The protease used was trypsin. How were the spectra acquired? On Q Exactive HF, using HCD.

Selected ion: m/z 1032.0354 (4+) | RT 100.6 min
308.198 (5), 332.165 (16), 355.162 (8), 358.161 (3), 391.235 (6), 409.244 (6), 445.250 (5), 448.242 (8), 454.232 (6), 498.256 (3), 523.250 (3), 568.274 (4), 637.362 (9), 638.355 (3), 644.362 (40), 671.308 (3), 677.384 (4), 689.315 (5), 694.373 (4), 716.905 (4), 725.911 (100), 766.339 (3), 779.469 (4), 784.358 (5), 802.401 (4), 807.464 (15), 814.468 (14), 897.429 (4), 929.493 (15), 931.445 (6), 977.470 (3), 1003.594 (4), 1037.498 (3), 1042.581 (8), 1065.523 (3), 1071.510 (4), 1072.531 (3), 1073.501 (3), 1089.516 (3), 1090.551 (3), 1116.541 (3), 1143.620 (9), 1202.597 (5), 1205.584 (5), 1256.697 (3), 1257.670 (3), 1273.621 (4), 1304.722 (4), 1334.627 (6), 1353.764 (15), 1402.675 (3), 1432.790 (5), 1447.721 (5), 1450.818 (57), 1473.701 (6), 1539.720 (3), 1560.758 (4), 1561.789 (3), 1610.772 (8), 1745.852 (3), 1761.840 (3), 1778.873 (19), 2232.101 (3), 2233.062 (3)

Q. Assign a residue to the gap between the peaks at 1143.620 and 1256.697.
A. Measured gap 113.077 versus residue mass 113.084: a match to leucine or isoleucine (L/I).

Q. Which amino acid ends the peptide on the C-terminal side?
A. Lysine, K.

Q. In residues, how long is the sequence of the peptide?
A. The peptide has 39 residues.

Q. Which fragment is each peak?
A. {"int(LPP)": 308.198, "b3+": 332.165, "int(PQE)": 355.162, "int(LED)": 358.161, "int(PPLT)": 409.244, "b4+": 445.250, "y4+": 448.242, "int(PQEV)": 454.232, "int(PVSVD)": 498.256, "int(PAPQE)": 523.250, "int(PQEVN)": 568.274, "y6+": 644.362, "b6-H2O+": 671.308, "y13++": 677.384, "b6+": 689.315, "y14-H2O++": 716.905, "y14++": 725.911, "b7+": 802.401, "y8+": 814.468, "y9+": 929.493, "b8+": 931.445, "y10+": 1042.581, "b10-H2O+": 1071.510, "b10+": 1089.516, "b21++": 1116.541, "y11+": 1143.620, "b11+": 1202.597, "y12+": 1256.697, "b12+": 1273.621, "y13+": 1353.764, "b13+": 1402.675, "y14-H2O+": 1432.790, "y14+": 1450.818, "b14+": 1539.720, "b15+": 1610.772, "b17+": 1778.873, "b21+": 2232.101}

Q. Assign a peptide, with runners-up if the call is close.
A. {"SMILEDLESALAEHAPAPQEVNSELPPLTIDGIPVSVDK": 0.99}

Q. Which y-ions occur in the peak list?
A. y4, y6, y8, y9, y10, y11, y12, y13 and y14.

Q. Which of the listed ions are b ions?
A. b3, b4, b6, b7, b8, b10, b11, b12, b13, b14, b15, b17 and b21.